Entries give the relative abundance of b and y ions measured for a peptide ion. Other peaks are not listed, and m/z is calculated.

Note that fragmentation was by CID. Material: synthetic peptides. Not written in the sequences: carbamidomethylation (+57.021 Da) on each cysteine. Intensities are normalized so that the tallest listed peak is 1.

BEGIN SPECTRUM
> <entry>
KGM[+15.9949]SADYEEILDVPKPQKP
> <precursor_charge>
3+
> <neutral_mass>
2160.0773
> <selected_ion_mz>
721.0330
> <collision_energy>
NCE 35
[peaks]
235.142:0.01 y4^2
244.166:0.03 y2
246.118:0.01 b5^2
299.190:0.01 y5^2
333.159:0.01 b3
347.716:0.04 y6^2
372.224:0.01 y3
385.163:0.01 b7^2
397.250:0.10 y7^2
420.191:0.01 b4
449.684:0.03 b8^2
454.764:0.03 y8^2
469.277:0.12 y4
491.228:0.03 b5
511.306:0.03 y9^2
514.206:0.10 b9^2
567.848:0.04 y10^2
570.747:0.21 b10^2
597.372:0.03 y5
606.255:0.09 b6
627.290:0.12 b11^2
632.369:0.05 y11^2
684.803:0.32 b12^2
694.425:0.55 y6
734.337:0.04 b13^2
769.319:0.04 b7
778.422:0.05 y13^2
782.864:0.02 b14^2
793.493:0.29 y7
835.935:0.04 y14^2
846.911:0.02 b15^2
871.454:0.03 y15^2
895.438:0.03 b16^2
898.361:0.10 b8
908.520:0.21 y8
914.970:0.04 y16^2
959.467:0.21 b17^2
988.488:0.02 y17^2
1016.998:0.24 y18^2
1021.604:0.08 y9
1023.514:1.00 b18^2
1027.404:0.39 b9
1134.688:0.02 y10
1140.488:0.20 b10
1253.572:0.04 b11
1263.731:0.01 y11
1368.599:0.12 b12
1392.773:0.01 y12
1467.667:0.10 b13
1555.837:0.01 y13
1564.720:0.01 b14
1692.815:0.01 b15
END SPECTRUM

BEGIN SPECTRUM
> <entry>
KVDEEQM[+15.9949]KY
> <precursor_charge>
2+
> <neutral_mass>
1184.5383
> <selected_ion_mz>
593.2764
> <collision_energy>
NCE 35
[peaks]
182.081:0.08 y1
228.171:0.07 b2
293.139:0.08 y4^2
310.176:0.07 y2
343.198:0.39 b3
365.174:0.03 b6^2
422.181:0.04 y6^2
438.692:0.23 b7^2
457.212:0.15 y3
472.240:0.29 b4
479.695:0.21 y7^2
502.740:0.62 b8^2
529.229:0.06 y8^2
585.270:1.00 y4
601.283:0.12 b5
714.313:0.48 y5
729.341:0.37 b6
843.355:0.63 y6
876.377:0.94 b7
958.382:0.84 y7
1004.472:0.22 b8
1057.451:0.78 y8
END SPECTRUM

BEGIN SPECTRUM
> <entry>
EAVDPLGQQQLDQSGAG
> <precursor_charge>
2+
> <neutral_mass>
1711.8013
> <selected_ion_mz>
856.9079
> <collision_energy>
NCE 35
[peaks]
291.130:0.05 y4
300.155:0.05 b3
415.182:0.12 b4
419.188:0.04 y5
512.235:0.01 b5
534.215:0.18 y6
625.319:0.32 b6
647.299:0.16 y7
682.341:0.11 b7
775.358:1.00 y8
810.399:0.56 b8
903.417:0.24 y9
938.458:0.22 b9
1031.475:0.05 y10
1066.516:0.17 b10
1088.497:0.30 y11
1179.600:0.49 b11
1201.581:0.01 y12
1294.627:0.14 b12
1298.634:0.24 y13
1413.661:0.21 y14
1422.686:0.18 b13
1509.718:0.05 b14
1512.729:0.01 y15
1566.740:0.01 b15
END SPECTRUM

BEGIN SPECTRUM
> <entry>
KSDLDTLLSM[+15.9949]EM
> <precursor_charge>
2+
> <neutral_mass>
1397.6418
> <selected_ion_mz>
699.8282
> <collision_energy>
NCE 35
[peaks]
216.134:0.01 b2
279.101:0.04 y2
331.161:0.01 b3
426.136:0.11 y3
443.748:0.01 b8^2
444.245:0.06 b4
487.264:0.01 b9^2
513.168:0.52 y4
559.272:0.12 b5
560.781:0.04 b10^2
625.303:0.47 b11^2
626.252:0.37 y5
660.320:0.11 b6
739.336:0.10 y6
773.404:0.47 b7
840.384:0.09 y7
886.488:1.00 b8
955.411:0.09 y8
973.520:0.17 b9
1068.495:0.01 y9
1120.555:0.20 b10
1183.522:0.01 y10
1249.598:0.07 b11
1270.554:0.01 y11
END SPECTRUM

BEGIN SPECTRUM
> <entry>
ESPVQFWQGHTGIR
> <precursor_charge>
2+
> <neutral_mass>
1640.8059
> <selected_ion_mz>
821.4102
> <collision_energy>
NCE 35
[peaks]
288.203:0.01 y2
314.135:0.01 b3
345.224:0.07 y3
413.203:0.03 b4
446.272:0.15 y4
541.262:0.04 b5
551.283:0.01 y9^2
583.331:0.09 y5
598.778:0.02 b10^2
615.312:0.10 y10^2
640.353:0.53 y6
649.302:0.02 b11^2
677.812:0.02 b12^2
688.330:0.11 b6
713.373:1.00 y12^2
734.354:0.02 b13^2
756.889:0.35 y13^2
768.411:0.33 y7
874.409:0.07 b7
954.490:0.55 y8
1002.468:0.10 b8
1059.489:0.02 b9
1101.559:0.50 y9
1196.548:0.12 b10
1229.617:0.24 y10
1297.596:0.05 b11
1328.686:0.03 y11
1354.617:0.02 b12
1425.739:0.02 y12
1467.702:0.07 b13
END SPECTRUM

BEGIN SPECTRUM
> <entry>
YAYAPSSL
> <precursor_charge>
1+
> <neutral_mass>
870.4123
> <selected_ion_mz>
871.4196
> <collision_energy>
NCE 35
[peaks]
306.166:0.02 y3
398.171:0.05 b3
403.219:1.00 y4
469.208:0.08 b4
474.256:0.20 y5
566.261:0.03 b5
637.319:0.12 y6
653.293:0.05 b6
708.356:0.01 y7
740.325:0.32 b7
END SPECTRUM

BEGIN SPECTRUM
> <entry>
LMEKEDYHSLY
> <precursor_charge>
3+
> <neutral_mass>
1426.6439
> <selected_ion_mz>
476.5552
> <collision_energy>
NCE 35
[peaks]
182.081:0.11 y1
245.132:0.07 b2
260.132:0.01 y4^2
295.165:0.01 y2
341.663:0.01 y5^2
373.673:0.01 b6^2
374.174:0.01 b3
382.197:0.01 y3
399.177:0.01 y6^2
455.205:0.01 b7^2
463.698:0.01 y7^2
502.269:0.02 b4
519.256:0.01 y4
523.734:0.04 b8^2
527.746:0.02 y8^2
567.250:0.15 b9^2
592.267:1.00 y9^2
623.792:0.41 b10^2
631.312:0.01 b5
657.787:0.44 y10^2
682.320:0.02 y5
746.339:0.01 b6
797.346:0.01 y6
909.402:0.01 b7
926.389:0.01 y7
1054.484:0.01 y8
1133.493:0.01 b9
END SPECTRUM

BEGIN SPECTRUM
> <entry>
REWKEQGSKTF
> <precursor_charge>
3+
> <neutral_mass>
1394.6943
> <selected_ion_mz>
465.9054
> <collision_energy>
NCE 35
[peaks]
143.579:0.01 b2^2
166.086:0.07 y1
198.118:0.01 y3^2
236.619:0.01 b3^2
267.134:0.08 y2
270.145:0.01 y5^2
286.151:0.06 b2
300.666:0.01 b4^2
334.174:0.01 y6^2
395.229:0.02 y3
472.230:0.08 b3
482.261:0.01 y4
501.244:0.02 b8^2
539.282:0.10 y5
565.291:1.00 b9^2
600.325:0.15 b4
615.815:0.13 b10^2
620.304:0.01 y10^2
667.341:0.01 y6
729.368:0.03 b5
796.384:0.01 y7
857.426:0.01 b6
914.448:0.01 b7
924.479:0.01 y8
1001.480:0.01 b8
1110.558:0.01 y9
1129.575:0.01 b9
END SPECTRUM

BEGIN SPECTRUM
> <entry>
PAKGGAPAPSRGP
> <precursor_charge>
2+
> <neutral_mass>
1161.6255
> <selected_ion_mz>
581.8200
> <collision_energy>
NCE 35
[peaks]
169.097:0.01 b2
292.661:0.01 y6^2
297.192:0.13 b3
329.193:0.01 y3
341.188:0.01 y7^2
354.214:0.08 b4
411.235:0.03 b5
416.225:0.01 y4
433.728:0.01 y10^2
482.272:0.48 b6
495.778:0.10 b11^2
497.775:0.51 y11^2
513.278:0.18 y5
524.288:0.06 b12^2
533.294:0.17 y12^2
650.362:0.11 b8
681.368:1.00 y7
747.415:0.01 b9
752.405:0.08 y8
809.426:0.12 y9
834.447:0.01 b10
866.448:0.44 y10
990.548:0.01 b11
994.543:0.02 y11
1047.569:0.01 b12
1065.580:0.01 y12
END SPECTRUM